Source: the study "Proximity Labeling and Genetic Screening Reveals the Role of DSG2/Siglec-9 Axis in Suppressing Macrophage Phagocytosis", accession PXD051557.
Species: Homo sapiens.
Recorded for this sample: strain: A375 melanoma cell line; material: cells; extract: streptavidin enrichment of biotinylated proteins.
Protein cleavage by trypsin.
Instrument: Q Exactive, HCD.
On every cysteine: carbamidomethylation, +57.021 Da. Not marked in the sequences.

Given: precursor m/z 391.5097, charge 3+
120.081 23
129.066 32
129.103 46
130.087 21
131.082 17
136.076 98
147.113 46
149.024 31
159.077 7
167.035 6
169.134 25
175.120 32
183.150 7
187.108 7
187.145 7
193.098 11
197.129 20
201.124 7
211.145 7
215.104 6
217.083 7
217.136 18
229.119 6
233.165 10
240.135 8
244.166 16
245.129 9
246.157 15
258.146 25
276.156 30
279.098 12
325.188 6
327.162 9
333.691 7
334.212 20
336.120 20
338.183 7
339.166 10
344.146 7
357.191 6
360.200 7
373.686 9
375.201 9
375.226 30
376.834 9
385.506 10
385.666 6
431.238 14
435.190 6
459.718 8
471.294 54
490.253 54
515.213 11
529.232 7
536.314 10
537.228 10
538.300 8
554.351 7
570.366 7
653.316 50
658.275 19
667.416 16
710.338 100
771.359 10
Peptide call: VTLTSEEEAR, carrying a calcium ion in place of two protons (+37.947 Da) at an undetermined site
Certainty: 40%
Other contenders: nothing close
Neutral mass: 1171.507 Da
Ion assignments: 175.120: y1; 201.124: b2; 246.157: y2; 336.120: y5++; 357.191: y3-H2O; 375.201: y3; 385.506: precursor-H2O+++; 537.228: y9++